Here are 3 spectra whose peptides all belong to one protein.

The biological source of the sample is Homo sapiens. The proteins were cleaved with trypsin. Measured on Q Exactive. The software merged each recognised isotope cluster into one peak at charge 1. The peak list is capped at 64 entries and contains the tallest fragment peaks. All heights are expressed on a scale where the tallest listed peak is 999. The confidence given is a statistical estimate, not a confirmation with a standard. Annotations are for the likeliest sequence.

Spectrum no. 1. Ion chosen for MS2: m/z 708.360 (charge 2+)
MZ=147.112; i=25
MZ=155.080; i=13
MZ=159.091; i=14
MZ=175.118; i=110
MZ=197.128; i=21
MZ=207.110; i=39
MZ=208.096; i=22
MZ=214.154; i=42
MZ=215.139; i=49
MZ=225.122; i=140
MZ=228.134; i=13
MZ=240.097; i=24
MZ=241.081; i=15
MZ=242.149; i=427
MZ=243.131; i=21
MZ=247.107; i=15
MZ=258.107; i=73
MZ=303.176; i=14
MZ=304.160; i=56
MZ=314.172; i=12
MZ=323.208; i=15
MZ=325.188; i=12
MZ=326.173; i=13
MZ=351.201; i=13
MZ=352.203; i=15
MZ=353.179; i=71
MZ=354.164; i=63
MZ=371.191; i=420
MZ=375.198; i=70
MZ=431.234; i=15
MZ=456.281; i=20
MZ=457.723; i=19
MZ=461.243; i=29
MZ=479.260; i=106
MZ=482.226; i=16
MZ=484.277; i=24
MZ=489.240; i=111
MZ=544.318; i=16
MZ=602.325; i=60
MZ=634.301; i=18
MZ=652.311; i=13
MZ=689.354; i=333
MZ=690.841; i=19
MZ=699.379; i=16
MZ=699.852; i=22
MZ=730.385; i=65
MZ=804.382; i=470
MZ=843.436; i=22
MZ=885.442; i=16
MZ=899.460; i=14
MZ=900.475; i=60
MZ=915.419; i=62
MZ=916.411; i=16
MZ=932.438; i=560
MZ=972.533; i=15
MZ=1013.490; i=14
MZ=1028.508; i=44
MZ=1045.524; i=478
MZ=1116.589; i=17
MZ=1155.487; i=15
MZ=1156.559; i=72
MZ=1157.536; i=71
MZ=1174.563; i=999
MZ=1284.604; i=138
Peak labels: y1 +R = 175.118 | y2 +E = 304.160 | y3 +A = 375.198 | y4 +N = 489.240 | y5 +L = 602.325 | y6 +S = 689.354 | y7 +D = 804.382 | y8 +Q = 932.438 | y9 +L = 1045.524 | y10 +E = 1174.563 | b2 +LQ = 242.149 | b3 +E = 371.191 | b4 +L = 484.277 | y8-NH3 = 915.419 | y8-H2O^2 = 457.723 | y10-H2O = 1156.559 | y10-NH3 = 1157.536 | y11-H2O = 1284.604 | b2-NH3 = 225.122 | b3-H2O = 353.179 | b3-NH3 = 354.164 | a2 = 214.154 | a4 = 456.281 | int(EL-CO) = 215.139 | int(LN) = 228.134 | int(QE-H2O) = 240.097 | int(EL) = 243.131 | int(QE) = 258.107
Matches:
1) LQELQDSLNAER (confidence 99%)

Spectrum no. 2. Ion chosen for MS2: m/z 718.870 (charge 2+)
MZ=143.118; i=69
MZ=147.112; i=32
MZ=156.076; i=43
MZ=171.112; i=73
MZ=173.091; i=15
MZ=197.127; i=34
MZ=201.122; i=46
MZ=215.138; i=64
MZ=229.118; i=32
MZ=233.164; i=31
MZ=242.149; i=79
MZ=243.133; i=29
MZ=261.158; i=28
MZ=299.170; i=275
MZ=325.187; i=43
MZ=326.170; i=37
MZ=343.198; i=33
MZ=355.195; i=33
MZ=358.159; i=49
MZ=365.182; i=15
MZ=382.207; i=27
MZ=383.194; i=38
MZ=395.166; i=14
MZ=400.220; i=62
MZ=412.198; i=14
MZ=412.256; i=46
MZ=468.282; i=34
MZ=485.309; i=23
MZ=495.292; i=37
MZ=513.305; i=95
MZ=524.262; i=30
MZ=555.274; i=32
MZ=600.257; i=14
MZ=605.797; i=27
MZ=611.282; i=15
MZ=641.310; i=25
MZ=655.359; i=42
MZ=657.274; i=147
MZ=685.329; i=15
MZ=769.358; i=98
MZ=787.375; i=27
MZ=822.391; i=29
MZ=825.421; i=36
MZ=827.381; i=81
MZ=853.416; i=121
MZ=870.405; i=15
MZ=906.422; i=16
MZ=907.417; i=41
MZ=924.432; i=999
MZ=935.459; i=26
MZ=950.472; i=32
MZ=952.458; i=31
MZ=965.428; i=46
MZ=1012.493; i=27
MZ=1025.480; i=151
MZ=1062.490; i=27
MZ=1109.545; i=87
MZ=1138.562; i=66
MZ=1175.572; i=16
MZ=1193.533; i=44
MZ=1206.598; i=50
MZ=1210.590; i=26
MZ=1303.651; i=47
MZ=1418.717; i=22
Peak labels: y1 +H = 156.076 | y3 +QQ = 412.198 | y5 +GM = 600.257 | y6 +G = 657.274 | y8 +GI = 827.381 | y9 +P = 924.432 | y10 +T = 1025.480 | y11 +L = 1138.562 | b2 +GL = 171.112 | b3 +Q = 299.170 | b4 +L = 412.256 | b5 +T = 513.305 | y3-NH3 = 395.166 | b5-H2O = 495.292 | a2 = 143.118 | a5 = 485.309 | int(LT-H2O) = 197.127 | int(LT) = 215.138 | int(LQ) = 242.149 | int(PGIG) = 325.187 | int(QLT) = 343.198 | int(PGIGG) = 382.207
Matches:
1) GLQLTPGIGGMQQH (confidence 99%)

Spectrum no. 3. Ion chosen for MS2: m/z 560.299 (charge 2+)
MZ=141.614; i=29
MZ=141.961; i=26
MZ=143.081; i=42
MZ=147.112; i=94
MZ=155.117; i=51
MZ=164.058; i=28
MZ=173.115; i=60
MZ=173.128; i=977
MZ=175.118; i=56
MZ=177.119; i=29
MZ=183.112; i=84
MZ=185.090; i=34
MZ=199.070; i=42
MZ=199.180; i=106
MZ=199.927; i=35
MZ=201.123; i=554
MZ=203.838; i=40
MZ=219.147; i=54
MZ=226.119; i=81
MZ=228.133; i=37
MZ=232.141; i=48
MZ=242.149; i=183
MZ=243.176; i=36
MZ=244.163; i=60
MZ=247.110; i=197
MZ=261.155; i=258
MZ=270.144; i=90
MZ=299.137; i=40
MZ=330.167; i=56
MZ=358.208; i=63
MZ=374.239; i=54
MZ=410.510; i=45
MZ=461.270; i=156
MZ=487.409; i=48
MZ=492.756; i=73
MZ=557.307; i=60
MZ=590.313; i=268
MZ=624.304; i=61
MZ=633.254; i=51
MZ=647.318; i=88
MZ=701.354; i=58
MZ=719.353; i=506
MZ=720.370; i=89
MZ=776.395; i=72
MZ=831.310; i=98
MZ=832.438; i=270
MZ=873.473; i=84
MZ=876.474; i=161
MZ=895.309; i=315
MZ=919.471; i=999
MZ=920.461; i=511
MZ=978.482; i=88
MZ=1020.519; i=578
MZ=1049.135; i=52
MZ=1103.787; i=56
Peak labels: y1 +K = 147.112 | y2 +N = 261.155 | y3 +L = 374.239 | y4 +S = 461.270 | y5 +E = 590.313 | y6 +E = 719.353 | y7 +L = 832.438 | y8 +S = 919.471 | y9 +T = 1020.519 | b2 +VT = 201.123 | b2-H2O = 183.112 | b3-H2O = 270.144 | a2 = 173.128 | int(LN) = 228.133 | int(SLE) = 330.167
Matches:
1) VTSLEESLNK (confidence 99%)

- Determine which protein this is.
  Nucleoprotein TPR (TPR, P12270).